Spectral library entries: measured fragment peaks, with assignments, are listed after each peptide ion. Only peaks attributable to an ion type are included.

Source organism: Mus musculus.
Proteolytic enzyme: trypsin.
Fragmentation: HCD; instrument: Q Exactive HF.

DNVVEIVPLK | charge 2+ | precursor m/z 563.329
(86.097,26) "imm(L/I)", (88.040,69) "a1", (129.102,36) "y1-18", (130.086,23) "y1-17"
(147.113,112) "y1", (171.149,45) "VV-28 internal", (183.149,39) "PL-28 internal", (199.143,26) "VV internal"
(202.082,97) "a2", (211.144,60) "PL internal", (212.066,79) "b2-18", (213.050,96) "b2-17"
(229.118,57) "VE internal", (230.077,999) "b2", (260.195,35) "y2", (301.150,74) "a3"
(312.118,26) "b3-17", (329.145,273) "b3", (339.239,36) "y3-18", (342.201,97) "VEI internal"
(357.249,800) "y3", (411.186,23) "b4-17", (428.214,30) "b4", (441.270,38) "VVEI internal"
(456.317,106) "y4", (557.254,26) "b5", (569.401,80) "y5", (680.433,36) "y6-18"
(698.443,256) "y6", (797.512,313) "y7", (896.581,61) "y8"
P(correct): 99%

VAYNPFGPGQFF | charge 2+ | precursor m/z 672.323
(120.081,999) "imm(F)", (136.076,228) "imm(Y)", (166.086,277) "y1", (171.112,83) "b2"
(283.139,134) "PGQ internal", (313.155,256) "y2", (334.175,70) "b3", (340.159,124) "GPGQ internal"
(448.217,92) "b4", (584.282,127) "PFGPGQ internal", (595.288,107) "y5", (652.312,84) "y6"
(732.338,69) "b7-17", (896.426,66) "y8"
P(correct): 99%

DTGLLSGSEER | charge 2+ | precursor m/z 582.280
(86.097,611) "imm(L/I)", (143.118,135) "GL-28 internal", (171.113,112) "GL internal", (175.119,177) "y1"
(189.087,207) "a2", (199.070,137) "b2-18", (201.121,86) "LS internal", (217.081,174) "b2"
(256.092,630) "b3-18", (274.101,373) "b3", (359.190,216) "a4", (387.185,243) "b4"
(577.257,410) "y5", (664.289,999) "y6", (777.374,890) "y7"
P(correct): 99%